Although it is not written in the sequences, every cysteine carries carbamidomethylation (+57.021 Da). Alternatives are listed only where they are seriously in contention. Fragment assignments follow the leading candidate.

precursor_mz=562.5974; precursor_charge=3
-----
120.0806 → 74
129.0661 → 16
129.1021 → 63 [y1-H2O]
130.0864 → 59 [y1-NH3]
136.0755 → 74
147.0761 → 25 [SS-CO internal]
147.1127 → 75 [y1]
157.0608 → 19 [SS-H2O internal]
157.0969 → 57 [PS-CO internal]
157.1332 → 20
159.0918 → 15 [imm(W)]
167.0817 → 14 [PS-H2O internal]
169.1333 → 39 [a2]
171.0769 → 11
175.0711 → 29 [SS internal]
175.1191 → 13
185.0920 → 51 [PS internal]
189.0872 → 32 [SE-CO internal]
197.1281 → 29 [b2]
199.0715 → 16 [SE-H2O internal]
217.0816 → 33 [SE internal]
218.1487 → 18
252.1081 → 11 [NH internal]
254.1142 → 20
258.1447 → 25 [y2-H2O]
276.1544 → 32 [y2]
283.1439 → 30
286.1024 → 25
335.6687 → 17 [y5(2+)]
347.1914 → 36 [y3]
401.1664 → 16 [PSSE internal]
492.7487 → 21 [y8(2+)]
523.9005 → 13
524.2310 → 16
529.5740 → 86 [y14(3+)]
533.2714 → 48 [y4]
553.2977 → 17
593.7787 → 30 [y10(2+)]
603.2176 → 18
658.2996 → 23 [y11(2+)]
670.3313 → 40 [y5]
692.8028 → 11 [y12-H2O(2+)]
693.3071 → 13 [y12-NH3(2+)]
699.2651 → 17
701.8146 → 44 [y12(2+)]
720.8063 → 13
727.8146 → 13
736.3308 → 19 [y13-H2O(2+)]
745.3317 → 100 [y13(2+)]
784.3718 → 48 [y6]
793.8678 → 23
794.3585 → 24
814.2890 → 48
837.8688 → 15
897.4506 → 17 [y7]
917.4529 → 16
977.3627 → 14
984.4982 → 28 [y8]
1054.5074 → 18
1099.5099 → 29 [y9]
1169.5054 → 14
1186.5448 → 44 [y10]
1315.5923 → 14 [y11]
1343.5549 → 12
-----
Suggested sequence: VPSSESDSLNHWAEK
How sure: 99%
PTMs: none
Monoisotopic mass: 1684.7693 Da
Error: +0.6 ppm
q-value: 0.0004
Observed mass: 1684.770 Da
Order not shown by the fragments: none

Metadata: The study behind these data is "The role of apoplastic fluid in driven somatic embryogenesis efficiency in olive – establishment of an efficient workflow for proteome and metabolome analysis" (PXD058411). The material is from Olea europaea subsp. europaea. Sample conditions: strain: cultivar Galega vulgar, embryogenic line; material: conditioned culture medium (secretome). Proteins were subjected to digestion with trypsin. Recorded on Orbitrap Exploris 240.